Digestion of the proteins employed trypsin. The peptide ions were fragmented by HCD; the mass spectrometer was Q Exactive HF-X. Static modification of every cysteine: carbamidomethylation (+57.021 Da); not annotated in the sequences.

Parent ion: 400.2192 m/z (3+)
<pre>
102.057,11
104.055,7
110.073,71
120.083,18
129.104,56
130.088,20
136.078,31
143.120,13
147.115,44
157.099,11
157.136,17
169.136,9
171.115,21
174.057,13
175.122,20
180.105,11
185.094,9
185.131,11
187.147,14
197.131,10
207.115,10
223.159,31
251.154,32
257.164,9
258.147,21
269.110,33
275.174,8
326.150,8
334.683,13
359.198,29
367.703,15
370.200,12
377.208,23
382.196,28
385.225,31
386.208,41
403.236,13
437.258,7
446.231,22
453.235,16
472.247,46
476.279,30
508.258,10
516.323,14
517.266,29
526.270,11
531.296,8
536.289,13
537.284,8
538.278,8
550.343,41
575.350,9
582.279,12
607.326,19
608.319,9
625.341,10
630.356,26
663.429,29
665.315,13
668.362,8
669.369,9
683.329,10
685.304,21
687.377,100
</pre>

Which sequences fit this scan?
MHLAETIQQK
How sure: 0.99

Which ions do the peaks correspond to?
110.073 immonium H; 129.104 y1-H2O; 472.247 internal-ETIQ; 147.115 y1; 386.208 y3-NH3; 269.110 b2; 385.225 y3-H2O; 382.196 b3; 258.147 y2-NH3; 130.088 y1-NH3; 453.235 b4; 516.323 y4; 403.236 y3; 665.315 b6-H2O; 582.279 b5; 102.057 immonium E; 683.329 b6; 257.164 y2-H2O; 275.174 y2; 104.055 immonium M
Looks chimeric with: TSHISVVVTEK (3+), giving 326.150 b3; 377.208 y3; 476.279 y4; 526.270 b5; 575.350 y5; 625.341 b6